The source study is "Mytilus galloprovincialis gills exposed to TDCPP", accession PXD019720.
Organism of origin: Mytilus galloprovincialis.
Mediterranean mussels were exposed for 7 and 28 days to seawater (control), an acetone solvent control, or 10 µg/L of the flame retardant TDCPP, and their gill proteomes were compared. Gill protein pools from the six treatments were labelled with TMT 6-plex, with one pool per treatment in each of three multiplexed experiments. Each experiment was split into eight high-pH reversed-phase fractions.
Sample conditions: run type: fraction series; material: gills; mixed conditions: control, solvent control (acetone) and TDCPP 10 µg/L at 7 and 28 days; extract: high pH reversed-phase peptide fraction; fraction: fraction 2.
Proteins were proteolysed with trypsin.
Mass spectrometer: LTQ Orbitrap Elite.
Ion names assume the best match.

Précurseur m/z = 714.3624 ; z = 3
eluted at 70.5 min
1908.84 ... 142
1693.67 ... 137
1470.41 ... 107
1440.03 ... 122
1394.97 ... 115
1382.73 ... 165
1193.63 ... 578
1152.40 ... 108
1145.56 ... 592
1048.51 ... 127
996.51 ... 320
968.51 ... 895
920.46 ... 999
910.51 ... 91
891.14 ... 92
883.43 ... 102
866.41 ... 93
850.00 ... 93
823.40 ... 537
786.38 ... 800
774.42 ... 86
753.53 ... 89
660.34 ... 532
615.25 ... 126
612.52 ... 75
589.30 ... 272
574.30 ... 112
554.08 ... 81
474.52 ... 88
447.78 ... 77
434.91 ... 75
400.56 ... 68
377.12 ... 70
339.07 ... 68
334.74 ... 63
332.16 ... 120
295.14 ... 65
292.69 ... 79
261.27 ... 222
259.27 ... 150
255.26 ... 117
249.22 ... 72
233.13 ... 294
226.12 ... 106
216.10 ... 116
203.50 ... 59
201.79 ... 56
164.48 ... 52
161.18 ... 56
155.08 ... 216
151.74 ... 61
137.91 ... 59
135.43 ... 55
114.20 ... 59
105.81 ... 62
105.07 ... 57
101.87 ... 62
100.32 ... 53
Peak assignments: 920.46: y9 | 968.51: a9 | 786.38: b7 | 1145.56: y12 | 823.40: y8 | 660.34: y7 | 996.51: b9 | 589.30: y6 | 155.08: PG internal | 1048.51: y11 | 332.16: APY internal | 216.10: b2 | 574.30: b5 | 226.12: PGA internal | 883.43: b8
Interpretation: SQTTRPDPIPGAPYAGASAQR, 99%
Elemental formula: C91H145N29O31 | Monoisotopic mass: 2140.0661 Da | Error: -0.4 ppm | Bonds covered: 10 of 20 | Source protein: LTD domain-containing protein (MGAL_10B025541, A0A8B6BUK4) | Protein positions: 1012-1032 | Species: Mytilus galloprovincialis | Residues the ladder does not order: S1-Q2, T3-R5, P6-D7, G11-A12, G16-R21